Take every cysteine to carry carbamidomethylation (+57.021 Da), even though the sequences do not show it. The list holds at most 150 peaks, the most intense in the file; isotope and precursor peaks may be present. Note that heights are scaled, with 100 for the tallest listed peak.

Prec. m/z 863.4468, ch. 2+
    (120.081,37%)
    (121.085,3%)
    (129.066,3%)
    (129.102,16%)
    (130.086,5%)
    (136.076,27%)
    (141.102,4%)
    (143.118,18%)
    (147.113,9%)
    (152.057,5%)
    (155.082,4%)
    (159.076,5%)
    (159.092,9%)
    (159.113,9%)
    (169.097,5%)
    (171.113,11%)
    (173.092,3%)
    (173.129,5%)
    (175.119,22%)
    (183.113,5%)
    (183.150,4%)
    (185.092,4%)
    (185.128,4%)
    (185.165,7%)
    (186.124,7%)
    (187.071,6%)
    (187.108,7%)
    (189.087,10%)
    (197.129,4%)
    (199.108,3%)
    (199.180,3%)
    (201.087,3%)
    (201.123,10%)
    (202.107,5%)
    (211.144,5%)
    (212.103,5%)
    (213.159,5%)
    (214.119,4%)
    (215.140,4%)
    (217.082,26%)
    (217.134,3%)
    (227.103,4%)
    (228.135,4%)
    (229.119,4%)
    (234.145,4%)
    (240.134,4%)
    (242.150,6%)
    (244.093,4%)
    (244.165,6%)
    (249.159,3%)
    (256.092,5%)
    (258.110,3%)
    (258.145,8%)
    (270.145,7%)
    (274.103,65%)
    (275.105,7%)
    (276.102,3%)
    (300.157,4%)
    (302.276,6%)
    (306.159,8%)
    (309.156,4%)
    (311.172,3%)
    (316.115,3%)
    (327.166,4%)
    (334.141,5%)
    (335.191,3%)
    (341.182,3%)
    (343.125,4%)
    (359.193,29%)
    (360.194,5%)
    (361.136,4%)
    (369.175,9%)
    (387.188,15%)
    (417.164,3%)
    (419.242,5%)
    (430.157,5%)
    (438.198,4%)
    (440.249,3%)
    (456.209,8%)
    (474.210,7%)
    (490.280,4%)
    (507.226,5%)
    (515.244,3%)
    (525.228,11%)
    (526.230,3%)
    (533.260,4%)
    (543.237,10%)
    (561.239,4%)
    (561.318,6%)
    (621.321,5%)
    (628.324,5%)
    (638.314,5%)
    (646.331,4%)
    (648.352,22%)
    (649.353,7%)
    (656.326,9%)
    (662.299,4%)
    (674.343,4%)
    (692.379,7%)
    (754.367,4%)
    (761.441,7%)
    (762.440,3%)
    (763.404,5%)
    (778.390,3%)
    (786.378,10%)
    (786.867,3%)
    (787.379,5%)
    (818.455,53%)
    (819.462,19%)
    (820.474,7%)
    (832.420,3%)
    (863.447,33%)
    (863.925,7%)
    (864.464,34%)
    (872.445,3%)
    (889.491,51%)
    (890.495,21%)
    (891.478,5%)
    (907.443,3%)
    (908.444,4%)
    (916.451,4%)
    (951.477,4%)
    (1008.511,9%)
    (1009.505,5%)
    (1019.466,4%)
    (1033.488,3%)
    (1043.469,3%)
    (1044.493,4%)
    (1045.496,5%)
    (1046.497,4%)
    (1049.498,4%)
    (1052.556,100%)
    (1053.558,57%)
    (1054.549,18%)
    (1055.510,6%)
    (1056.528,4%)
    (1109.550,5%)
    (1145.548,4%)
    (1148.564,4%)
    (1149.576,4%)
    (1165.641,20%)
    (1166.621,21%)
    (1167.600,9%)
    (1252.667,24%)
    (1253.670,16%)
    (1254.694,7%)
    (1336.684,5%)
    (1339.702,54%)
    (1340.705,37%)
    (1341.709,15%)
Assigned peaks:
  129.066 internal AG
  136.076 Y immonium
  143.118 internal GI-CO
  159.076 internal SA
  171.113 internal GI
  173.129 internal IS-CO
  175.119 y1
  183.113 internal IS-H2O
  185.128 internal AI
  187.071 internal EG
  189.087 a2
  201.123 internal IS
  217.082 b2
  240.134 internal GIS-H2O
  242.150 internal AGL
  256.092 b3-H2O
  258.145 internal GIS
  274.103 b3
  275.105 b3 isotope
  300.157 internal EGI
  306.159 y2
  359.193 a4
  360.194 a4 isotope
  369.175 b4-H2O
  387.188 b4
  419.242 y3
  456.209 b5-H2O
  490.280 y4
  543.237 b6-H2O
  561.318 y5
  648.352 y6
  649.353 y6 isotope
  656.326 b7-H2O
  761.441 y7
  762.440 y7 isotope
  818.455 y8
  819.462 y8 isotope
  863.447 precursor++
  889.491 y9
  890.495 y9 isotope
  908.444 b9
  1052.556 y10
  1053.558 y10 isotope
  1165.641 y11
  1252.667 y12
  1253.670 y12 isotope
  1339.702 y13
  1340.705 y13 isotope
  1341.709 y13 2nd isotope
Proposed peptides: {"SEGISSIYAGLSAAIMR": 0.99}
Modified residues: none; Intensity explained: 61%; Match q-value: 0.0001; Protein: Oxoglutarate/malate translocator (Esi_0206_0009, D8LI74); Location: 59-75; Protein's organism: Ectocarpus siliculosus

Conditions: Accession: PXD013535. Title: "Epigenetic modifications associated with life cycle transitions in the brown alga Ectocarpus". The material is from Ectocarpus siliculosus. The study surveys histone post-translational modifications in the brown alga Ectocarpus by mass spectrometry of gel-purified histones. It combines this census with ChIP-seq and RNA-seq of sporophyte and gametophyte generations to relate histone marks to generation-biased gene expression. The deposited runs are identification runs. Conditions of this sample: strain: Ec32; material: histones from isolated nuclei; extract: acid-extracted histones, SDS-PAGE gel band, protease digest. The peptides result from digestion with trypsin. Fragment spectra were generated by HCD and measured on Q Exactive HF-X.